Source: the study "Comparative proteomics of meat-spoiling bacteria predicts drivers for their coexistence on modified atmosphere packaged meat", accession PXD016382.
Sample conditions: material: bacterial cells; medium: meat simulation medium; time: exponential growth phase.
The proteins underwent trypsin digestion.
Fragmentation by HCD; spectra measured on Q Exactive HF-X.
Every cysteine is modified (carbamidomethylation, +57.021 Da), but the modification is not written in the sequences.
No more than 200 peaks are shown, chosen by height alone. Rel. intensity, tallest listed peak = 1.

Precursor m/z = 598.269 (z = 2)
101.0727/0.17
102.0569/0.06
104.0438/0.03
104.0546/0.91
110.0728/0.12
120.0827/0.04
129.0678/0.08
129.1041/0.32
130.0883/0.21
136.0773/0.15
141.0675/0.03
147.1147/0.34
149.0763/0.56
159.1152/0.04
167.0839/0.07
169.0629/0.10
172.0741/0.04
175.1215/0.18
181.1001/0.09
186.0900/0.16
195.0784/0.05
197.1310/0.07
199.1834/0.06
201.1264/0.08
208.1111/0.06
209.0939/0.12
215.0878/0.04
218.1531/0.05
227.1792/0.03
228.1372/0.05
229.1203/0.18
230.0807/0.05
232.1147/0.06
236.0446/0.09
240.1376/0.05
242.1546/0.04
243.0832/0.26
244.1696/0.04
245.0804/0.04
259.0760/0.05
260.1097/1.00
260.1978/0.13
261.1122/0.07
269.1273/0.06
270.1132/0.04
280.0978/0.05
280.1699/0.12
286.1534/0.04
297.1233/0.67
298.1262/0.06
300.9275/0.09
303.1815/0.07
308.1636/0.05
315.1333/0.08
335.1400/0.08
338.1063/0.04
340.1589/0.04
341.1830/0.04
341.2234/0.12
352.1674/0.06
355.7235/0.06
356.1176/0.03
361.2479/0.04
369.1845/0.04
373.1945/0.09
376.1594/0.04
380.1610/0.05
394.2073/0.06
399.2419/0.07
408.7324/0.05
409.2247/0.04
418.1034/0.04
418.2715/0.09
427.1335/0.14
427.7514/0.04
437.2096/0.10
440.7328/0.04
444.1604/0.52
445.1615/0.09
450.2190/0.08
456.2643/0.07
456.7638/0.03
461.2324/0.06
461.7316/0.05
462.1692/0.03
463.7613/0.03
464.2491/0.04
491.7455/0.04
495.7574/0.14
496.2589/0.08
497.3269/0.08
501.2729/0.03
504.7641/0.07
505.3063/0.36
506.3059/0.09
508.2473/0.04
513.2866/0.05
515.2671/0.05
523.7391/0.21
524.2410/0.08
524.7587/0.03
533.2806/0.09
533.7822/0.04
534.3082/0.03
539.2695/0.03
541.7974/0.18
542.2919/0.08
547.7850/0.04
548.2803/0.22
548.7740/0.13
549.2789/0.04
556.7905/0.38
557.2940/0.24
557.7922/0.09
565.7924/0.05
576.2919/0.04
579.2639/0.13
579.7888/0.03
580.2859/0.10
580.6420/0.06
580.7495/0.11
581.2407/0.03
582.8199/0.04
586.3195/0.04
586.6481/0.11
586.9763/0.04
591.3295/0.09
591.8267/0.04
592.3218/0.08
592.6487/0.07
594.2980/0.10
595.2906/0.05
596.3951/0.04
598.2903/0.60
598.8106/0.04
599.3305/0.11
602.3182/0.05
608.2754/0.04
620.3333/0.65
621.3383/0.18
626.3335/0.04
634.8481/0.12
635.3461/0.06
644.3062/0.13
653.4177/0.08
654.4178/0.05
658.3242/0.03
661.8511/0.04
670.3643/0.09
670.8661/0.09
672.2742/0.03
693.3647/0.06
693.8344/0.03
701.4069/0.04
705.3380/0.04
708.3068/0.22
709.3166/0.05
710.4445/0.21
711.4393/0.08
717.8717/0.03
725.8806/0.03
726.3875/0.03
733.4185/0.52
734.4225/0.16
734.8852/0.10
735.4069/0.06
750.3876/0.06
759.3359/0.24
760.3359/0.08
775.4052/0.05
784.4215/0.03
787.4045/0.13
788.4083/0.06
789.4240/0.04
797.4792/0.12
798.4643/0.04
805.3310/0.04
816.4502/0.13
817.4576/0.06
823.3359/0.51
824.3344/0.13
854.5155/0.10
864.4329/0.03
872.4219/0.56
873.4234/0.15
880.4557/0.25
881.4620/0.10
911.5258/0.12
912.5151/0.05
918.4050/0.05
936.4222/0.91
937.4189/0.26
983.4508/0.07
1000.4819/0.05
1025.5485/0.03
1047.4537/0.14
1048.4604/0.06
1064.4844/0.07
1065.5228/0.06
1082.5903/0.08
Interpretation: MQLDEEM(+15.99)QR
Estimated confidence: confident, 99%
Modified residues: oxidation on M7
Elemental formula: C46H78N14O19S2
Intensity explained: 31%
Backbone bonds with an ion: 8 of 8
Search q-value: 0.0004
Protein: ATP-dependent protease ATPase subunit HslU (hslU, A0AAW9K418)
Residues: 41-49
Protein's organism: Carnobacterium maltaromaticum
Matched peaks:
ion	m/z
imm Q	101.0727
imm E	102.0569
imm M	104.0546
y1	175.1215
a2	232.1147
b2-NH3	243.0832
b2	260.1097
b2 iso1	261.1122
y2-NH3	286.1534
y2	303.1815
b3	373.1945
y3	450.2190
y4-CH4SO	515.2671
y8-H2O^2	523.7391
y8-H2O^2 iso1	524.2410
y4	579.2639
y5-CH4SO	644.3062
y5	708.3068
y5 iso1	709.3166
y6-CH4SO	759.3359
y6-CH4SO iso1	760.3359
y6-H2O	805.3310
y6	823.3359
y6 iso1	824.3344
y7-CH4SO	872.4219
y7-CH4SO iso1	873.4234
y7-H2O	918.4050
y7	936.4222
y7 iso1	937.4189
y8-CH4SO	1000.4819
y8-NH3	1047.4537
y8-NH3 iso1	1048.4604
y8	1064.4844
Probably co-isolated: EGQM(+15.99)LDSGTIK, 2+, precursor 597.80. Ions: y1 147.1147, y2 260.1978, b3 315.1333, y3 361.2479, y4 418.2715, b4 462.1692, y5 505.3063, y6 620.3333, y7 733.4185, y8 880.4557